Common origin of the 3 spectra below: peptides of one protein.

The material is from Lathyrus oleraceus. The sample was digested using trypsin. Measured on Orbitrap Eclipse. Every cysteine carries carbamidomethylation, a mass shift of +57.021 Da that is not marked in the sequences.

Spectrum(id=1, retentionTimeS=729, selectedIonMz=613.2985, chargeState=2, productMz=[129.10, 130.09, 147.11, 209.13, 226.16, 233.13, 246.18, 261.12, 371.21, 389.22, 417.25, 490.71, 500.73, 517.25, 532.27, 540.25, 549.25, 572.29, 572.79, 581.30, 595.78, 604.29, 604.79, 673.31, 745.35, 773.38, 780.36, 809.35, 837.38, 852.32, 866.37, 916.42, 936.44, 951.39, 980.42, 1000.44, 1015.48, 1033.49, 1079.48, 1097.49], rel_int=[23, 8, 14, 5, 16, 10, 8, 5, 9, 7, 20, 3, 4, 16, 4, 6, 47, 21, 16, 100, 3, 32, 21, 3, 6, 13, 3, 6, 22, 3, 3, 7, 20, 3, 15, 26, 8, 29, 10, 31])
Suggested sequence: KPYGTM[Oxidation]DGNVK
P(correct): 0.99
Fragment ions:
y1-H2O 129.10
y1-NH3 130.09
y1 147.11
b2-NH3 209.13
b2 226.16
internal-PY-CO 233.13
y2 246.18
internal-PY 261.12
b3-H2O 371.21
b3 389.22
y4 417.25
b9^2+ 490.71
y9^2+ 500.73
y10-CH4SO^2+ 517.25
y5 532.27
b10^2+ 540.25
y10^2+ 549.25
p-CH4SO^2+ 581.30
p-H2O^2+ 604.29
p-NH3^2+ 604.79
b7-CH4SO 745.35
y8-CH4SO 773.38
y7 780.36
b7 809.35
y8 837.38
b8 866.37
b9-CH4SO 916.42
y9-CH4SO 936.44
b9 980.42
y9 1000.44
b10-CH4SO 1015.48
y10-CH4SO 1033.49
b10 1079.48
y10 1097.49

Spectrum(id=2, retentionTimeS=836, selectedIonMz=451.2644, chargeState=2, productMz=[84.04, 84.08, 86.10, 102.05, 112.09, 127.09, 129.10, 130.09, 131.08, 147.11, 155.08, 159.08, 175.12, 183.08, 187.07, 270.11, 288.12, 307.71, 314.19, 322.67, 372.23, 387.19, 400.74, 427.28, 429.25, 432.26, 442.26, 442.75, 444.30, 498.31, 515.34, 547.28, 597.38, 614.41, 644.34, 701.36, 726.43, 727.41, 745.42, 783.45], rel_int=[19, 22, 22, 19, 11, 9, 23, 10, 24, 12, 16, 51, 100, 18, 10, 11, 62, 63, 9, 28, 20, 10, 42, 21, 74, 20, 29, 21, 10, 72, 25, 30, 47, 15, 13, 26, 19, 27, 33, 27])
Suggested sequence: TGEVALRR
P(correct): 0.99
Fragment ions:
imm E-H2O 84.04
imm L/I 86.10
imm E 102.05
imm R-NH3 112.09
a2 131.08
b2 159.08
y1 175.12
internal-GE 187.07
b3-H2O 270.11
b3 288.12
y5^2+ 307.71
y2-NH3 314.19
y6^2+ 372.23
b4 387.19
y7^2+ 400.74
y3-NH3 427.28
p-H2O^2+ 442.26
p-NH3^2+ 442.75
y3 444.30
y4-NH3 498.31
y4 515.34
y5-NH3 597.38
y5 614.41
y6-NH3 726.43
b7 727.41
y7-NH3 783.45

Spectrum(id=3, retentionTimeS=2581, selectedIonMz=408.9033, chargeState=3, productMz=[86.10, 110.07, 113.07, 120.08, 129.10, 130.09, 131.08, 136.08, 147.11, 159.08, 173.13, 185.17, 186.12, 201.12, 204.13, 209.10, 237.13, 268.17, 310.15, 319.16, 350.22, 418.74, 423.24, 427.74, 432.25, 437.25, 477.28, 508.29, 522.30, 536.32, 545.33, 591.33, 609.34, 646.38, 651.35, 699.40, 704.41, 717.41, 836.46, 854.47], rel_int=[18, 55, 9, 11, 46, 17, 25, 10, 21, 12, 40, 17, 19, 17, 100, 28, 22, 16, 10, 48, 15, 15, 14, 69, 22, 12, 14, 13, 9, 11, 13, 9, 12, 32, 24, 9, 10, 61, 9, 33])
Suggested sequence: ASLVHATLIDGK
P(correct): 0.99
Fragment ions:
imm L/I 86.10
imm H 110.07
y1-H2O 129.10
y1-NH3 130.09
a2 131.08
y1 147.11
b2 159.08
internal-SL-CO 173.13
y2-H2O 186.12
internal-SL 201.12
y2 204.13
internal-HA 209.10
internal-VH 237.13
internal-HAT 310.15
y3 319.16
internal-LVH 350.22
y8-H2O^2+ 418.74
internal-HATL 423.24
y8^2+ 427.74
y4 432.25
internal-SLVH 437.25
y9^2+ 477.28
b5 508.29
y5 545.33
y6 646.38
y7-H2O 699.40
y7 717.41
y8-H2O 836.46
y8 854.47

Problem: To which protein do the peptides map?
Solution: Cytochrome P450 monooxygenase 37 (KIW84_044339, A0A9D5AVA3, Pisum sativum).

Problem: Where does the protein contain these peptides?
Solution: TGEVALRR (104-111), KPYGTMDGNVK (139-149), ASLVHATLIDGK (174-185).

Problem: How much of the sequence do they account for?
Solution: The peptides include 31 of the 436 residues of the protein (7%).